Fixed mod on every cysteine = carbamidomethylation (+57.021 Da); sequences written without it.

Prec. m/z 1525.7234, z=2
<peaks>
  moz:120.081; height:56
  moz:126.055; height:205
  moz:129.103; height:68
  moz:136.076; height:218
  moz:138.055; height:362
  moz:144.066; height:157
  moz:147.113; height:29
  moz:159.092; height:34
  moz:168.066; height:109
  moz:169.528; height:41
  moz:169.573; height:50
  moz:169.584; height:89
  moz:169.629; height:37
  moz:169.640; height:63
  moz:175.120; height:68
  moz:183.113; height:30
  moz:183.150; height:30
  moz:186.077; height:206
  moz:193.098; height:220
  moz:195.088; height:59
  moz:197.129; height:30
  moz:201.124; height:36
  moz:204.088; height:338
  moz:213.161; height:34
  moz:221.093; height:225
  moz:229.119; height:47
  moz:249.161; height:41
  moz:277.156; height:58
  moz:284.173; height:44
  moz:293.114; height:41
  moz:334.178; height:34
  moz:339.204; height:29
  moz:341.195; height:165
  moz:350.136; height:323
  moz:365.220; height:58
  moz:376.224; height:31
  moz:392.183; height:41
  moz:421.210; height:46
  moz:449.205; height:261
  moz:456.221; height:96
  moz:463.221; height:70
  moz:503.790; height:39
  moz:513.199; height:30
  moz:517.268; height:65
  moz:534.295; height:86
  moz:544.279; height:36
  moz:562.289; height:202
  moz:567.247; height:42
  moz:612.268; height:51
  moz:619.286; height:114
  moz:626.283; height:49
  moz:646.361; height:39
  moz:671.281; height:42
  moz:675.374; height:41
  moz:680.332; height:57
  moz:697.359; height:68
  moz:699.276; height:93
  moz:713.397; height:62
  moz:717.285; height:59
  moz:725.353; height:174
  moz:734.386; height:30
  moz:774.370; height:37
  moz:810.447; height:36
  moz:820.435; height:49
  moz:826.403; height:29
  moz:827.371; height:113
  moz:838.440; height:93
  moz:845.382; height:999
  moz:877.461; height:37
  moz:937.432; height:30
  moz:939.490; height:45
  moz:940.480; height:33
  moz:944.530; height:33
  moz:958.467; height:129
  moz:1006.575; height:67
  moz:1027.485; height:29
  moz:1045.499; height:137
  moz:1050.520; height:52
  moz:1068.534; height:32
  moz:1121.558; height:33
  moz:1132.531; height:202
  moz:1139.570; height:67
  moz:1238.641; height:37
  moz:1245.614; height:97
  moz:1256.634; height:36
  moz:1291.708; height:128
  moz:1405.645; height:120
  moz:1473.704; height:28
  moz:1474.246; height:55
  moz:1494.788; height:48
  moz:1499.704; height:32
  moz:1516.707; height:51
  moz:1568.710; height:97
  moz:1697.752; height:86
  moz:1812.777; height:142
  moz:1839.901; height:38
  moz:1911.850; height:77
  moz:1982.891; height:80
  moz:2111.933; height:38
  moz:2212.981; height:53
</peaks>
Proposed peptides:
* GYEVLYLTEAVDEYCLSSLPEYDGHK	0.99
Modified residues: only the fixed ones
Elemental formula: C137H200N30O47S
Calculated mass: 3049.3903 Da
Mass error: +13.8 ppm
Bonds covered: 23 of 25
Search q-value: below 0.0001
From protein: Endoplasmin-like protein (101743498, H9U396)
Species: Bombyx mori
Order not fixed by the main ion series: G1-Y2, P20-E21
Assignments: 129.103 y1-H2O; 136.076 imm. Y; 147.113 y1; 183.113 int. LS-H2O; 193.098 a2; 195.088 int. GH; 201.124 int. LS; 213.161 int. VL; 221.093 b2; 229.119 int. EV; 249.161 int. LY-CO; 277.156 int. LY; 284.173 y2; 293.114 int. YE; 341.195 y3; 350.136 b3; 376.224 int. VLY; 392.183 int. YEV; 421.210 a4; 449.205 b4; 456.221 y4; 534.295 a5; 544.279 b5-H2O; 562.289 b5; 619.286 y5; 697.359 a6; 699.276 int. PEYDGH; 725.353 b6; 810.447 a7; 820.435 b7-H2O; 827.371 y7-H2O; 838.440 b7; 845.382 y7; 939.490 b8; 958.467 y8; 1027.485 y9-H2O; 1045.499 y9; 1050.520 b9-H2O; 1068.534 b9; 1121.558 b10-H2O; 1132.531 y10; 1139.570 b10; 1238.641 b11; 1245.614 y11; 1405.645 y12; 1516.707 precursor-H2O(2+); 1568.710 y13; 1697.752 y14; 1812.777 y15; 1911.850 y16; 1982.891 y17; 2111.933 y18; 2212.981 y19

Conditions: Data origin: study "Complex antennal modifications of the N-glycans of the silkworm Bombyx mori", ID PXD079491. The sample under study is from Bombyx mori. Recorded for this sample: extract: HILIC glycopeptide enrichment, trypsin in-solution digest. Digestion: trypsin. Fragmentation was carried out by HCD, with Q Exactive HF as the instrument.